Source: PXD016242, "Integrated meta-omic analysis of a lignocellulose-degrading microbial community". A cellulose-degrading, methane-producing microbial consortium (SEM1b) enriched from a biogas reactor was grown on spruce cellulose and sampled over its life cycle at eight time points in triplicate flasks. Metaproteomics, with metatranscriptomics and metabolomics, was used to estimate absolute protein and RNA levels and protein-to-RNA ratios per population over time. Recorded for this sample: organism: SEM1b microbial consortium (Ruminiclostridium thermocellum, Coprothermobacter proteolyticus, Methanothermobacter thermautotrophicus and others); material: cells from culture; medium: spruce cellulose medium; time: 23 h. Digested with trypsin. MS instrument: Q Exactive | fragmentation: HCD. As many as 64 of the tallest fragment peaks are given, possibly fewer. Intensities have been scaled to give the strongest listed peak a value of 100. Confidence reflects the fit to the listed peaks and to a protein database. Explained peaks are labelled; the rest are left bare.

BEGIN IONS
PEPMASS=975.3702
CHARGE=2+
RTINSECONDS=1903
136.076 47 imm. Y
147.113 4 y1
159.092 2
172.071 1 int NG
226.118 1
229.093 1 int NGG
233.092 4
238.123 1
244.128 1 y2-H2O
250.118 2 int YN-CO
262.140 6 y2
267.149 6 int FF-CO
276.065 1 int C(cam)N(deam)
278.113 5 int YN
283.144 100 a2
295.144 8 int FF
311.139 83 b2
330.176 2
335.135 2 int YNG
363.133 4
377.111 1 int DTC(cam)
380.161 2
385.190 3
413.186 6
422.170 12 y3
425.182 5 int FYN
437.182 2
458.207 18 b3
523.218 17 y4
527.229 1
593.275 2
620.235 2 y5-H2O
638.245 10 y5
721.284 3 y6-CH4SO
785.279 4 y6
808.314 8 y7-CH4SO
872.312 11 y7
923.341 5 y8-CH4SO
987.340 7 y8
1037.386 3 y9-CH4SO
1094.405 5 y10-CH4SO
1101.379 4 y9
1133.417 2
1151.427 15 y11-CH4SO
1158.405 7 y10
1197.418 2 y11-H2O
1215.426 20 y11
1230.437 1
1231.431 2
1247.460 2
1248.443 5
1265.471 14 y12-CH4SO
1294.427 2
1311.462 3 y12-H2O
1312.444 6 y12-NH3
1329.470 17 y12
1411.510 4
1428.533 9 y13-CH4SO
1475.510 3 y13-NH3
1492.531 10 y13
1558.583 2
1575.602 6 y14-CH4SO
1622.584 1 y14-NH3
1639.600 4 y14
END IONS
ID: YFFYNGGNDSM(ox)DTC(cam)N(deam)K
Est. probability: 0.99
Elemental formula: C83H112N20O31S2; Calculated monoisotopic mass: 1948.7244 Da; Explained intensity: 91%; Bonds covered: 14 of 15; Precursor neutral mass: 1948.726 Da; Order not shown by the fragments: Y1-F2